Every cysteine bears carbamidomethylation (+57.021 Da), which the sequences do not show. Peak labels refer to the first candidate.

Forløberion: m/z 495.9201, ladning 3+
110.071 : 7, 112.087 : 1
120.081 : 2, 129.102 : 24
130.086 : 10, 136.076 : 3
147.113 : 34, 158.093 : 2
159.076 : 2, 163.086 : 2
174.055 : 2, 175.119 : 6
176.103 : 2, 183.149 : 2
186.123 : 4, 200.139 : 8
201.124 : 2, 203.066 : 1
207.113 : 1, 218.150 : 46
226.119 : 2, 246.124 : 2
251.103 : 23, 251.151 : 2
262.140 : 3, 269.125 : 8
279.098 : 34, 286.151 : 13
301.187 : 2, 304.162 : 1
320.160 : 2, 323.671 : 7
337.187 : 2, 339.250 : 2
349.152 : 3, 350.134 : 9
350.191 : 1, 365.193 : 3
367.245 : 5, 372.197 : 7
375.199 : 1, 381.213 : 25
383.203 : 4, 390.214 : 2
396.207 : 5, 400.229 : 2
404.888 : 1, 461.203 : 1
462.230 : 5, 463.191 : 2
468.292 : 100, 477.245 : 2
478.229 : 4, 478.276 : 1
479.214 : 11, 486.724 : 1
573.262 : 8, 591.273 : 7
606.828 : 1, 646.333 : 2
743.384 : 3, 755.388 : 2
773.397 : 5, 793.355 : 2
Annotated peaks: 147.113 y1; 301.187 y3; 606.828 y10++; 404.888 y10+++; 203.066 b2; 129.102 y1-H2O; 130.086 y1-NH3; 186.123 y2-H2O; 755.388 y7-NH3; 349.152 b6-NH3++; 110.071 imm H; 112.087 imm R-NH3; 120.081 imm F
Best match: SDAHRFDIDKPGK (high)
Modified residues: none | Formula: C64H100N20O21 | Calculated mass: 1484.7372 Da | Precursor error: +0.9 ppm | Share of listed intensity explained: 19% | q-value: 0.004 | From protein: Molybdopterin-guanine dinucleotide biosynthesis protein B (mobB, A0A857DJ05) | Precursor neutral mass: 1484.738 Da | Order not fixed by the main ion series: S1-D2, H4-K10, P11-G12

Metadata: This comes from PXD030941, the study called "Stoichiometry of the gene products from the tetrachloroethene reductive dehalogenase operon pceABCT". The sample material stems from Dehalobacter restrictus. Protease for the digest: trypsin. Mass spectrometer Orbitrap Exploris 480, fragmentation HCD.